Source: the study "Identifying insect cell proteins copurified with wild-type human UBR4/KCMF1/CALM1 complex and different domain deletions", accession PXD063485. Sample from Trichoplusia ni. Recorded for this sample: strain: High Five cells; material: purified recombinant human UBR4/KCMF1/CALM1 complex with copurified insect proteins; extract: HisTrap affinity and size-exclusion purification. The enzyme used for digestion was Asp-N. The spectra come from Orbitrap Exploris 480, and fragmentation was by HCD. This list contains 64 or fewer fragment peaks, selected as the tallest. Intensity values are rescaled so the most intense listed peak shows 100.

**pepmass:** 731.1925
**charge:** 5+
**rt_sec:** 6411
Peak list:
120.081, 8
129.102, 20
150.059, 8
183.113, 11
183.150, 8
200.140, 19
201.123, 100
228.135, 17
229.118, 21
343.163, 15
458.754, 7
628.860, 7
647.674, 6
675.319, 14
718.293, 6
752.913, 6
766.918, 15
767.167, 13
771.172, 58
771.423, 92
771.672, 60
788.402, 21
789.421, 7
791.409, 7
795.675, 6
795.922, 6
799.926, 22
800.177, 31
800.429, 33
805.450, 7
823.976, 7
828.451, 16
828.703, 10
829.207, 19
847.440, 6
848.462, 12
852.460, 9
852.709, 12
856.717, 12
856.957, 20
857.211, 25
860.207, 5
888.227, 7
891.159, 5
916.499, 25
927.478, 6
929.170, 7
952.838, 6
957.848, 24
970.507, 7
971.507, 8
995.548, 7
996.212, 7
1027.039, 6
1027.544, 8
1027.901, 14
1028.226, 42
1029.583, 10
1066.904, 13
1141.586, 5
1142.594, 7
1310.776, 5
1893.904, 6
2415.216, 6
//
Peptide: DLNLDPLSNKEAVKRIVTGGC[Carbamidomethyl]DNLIKIWREQG [fairly confident, 90%]
Molecular formula: C158H263N47O50S
Monoisotopic mass: 3650.9203 Da
Share of listed intensity explained: 30%
Bond coverage: 10 of 31
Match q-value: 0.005
Protein match: Protein SEC13 homolog (LOC113505023, A0A7E5WRE9)
Protein positions: 166-197
Protein's organism: Trichoplusia ni
Observed mass: 3650.926 Da
Order not fixed by the main ion series: D1-L2, L4-D5, S8-D22, N23-L24, W28-G32
Marked peaks: 201.123 -> a2 | 1028.226 -> y27+++ isotope | 916.499 -> y7 | 957.848 -> y25+++ | 229.118 -> b2 | 788.402 -> y6 | 343.163 -> b3 | 675.319 -> y5 | 1027.901 -> y27+++ | 1029.583 -> y8 | 458.754 -> y7++ | 628.860 -> y10++ | 995.548 -> y26+++